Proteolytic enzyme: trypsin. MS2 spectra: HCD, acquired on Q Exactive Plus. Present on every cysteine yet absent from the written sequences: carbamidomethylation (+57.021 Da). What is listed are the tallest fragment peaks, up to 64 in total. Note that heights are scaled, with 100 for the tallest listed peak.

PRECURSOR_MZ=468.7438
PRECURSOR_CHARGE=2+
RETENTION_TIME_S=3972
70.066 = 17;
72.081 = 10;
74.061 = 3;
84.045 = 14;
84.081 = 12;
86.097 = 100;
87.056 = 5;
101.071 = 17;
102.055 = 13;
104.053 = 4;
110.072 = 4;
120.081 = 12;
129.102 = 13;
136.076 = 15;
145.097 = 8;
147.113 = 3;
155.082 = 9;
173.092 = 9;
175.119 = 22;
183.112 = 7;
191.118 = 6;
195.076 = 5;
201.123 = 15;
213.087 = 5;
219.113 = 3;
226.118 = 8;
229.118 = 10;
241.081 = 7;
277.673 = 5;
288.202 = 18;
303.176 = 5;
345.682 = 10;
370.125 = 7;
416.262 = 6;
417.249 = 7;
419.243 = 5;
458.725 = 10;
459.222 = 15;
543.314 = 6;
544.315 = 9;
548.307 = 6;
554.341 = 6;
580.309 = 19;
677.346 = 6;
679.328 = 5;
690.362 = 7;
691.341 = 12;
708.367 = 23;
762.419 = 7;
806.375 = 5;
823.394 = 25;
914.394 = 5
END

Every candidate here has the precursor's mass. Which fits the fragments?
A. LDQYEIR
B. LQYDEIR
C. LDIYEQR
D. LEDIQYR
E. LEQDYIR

LDQYEIR, choice A.

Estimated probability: 95%
Alternatives: IDQYELR (5%)
Labelled peaks (best match): 84.05 (immonium E-H2O), 86.10 (immonium L/I), 101.07 (immonium Q), 102.06 (immonium E), 136.08 (immonium Y), 175.12 (y(1)), 201.12 (a(2)), 229.12 (b(2)), 288.20 (y(2)), 345.68 (y(5)-H2O 2+), 417.25 (y(3)), 580.31 (y(4)), 690.36 (y(5)-H2O), 691.34 (y(5)-NH3), 708.37 (y(5)), 806.38 (y(6)-NH3), 823.39 (y(6))